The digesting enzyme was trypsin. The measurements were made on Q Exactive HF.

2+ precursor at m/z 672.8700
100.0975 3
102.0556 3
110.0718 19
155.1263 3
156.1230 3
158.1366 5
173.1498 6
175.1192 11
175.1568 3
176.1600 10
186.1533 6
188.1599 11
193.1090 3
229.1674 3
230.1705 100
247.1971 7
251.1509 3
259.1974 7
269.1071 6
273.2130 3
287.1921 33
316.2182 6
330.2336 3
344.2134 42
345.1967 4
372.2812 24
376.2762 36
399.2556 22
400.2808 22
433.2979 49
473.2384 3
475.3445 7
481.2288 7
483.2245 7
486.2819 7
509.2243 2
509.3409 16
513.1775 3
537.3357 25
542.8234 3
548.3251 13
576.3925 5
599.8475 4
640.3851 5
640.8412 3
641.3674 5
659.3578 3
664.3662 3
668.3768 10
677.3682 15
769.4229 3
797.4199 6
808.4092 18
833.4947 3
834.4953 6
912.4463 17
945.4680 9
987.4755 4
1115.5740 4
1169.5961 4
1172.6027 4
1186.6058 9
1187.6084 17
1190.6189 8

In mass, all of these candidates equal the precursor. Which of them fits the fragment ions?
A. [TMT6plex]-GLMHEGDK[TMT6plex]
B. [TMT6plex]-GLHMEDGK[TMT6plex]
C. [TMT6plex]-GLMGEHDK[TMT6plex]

Selected: B, [TMT6plex]-GLHMEDGK[TMT6plex]. Looking at matched b and y ions, we get 9 for A, 13 for B and 5 for C.

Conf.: high
Peak identities:
- 102.0556: E immonium
- 110.0718: H immonium
- 230.1705: whole tag
- 251.1509: internal-LH
- 259.1974: a1
- 269.1071: internal-HM
- 287.1921: b1
- 372.2812: a2
- 376.2762: y1
- 400.2808: b2
- 433.2979: y2
- 473.2384: y6 2+
- 509.3409: a3
- 513.1775: internal-HMED
- 537.3357: b3
- 548.3251: y3
- 640.3851: a4
- 659.3578: y4-H2O
- 668.3768: b4
- 677.3682: y4
- 769.4229: a5
- 797.4199: b5
- 808.4092: y5
- 912.4463: b6
- 945.4680: y6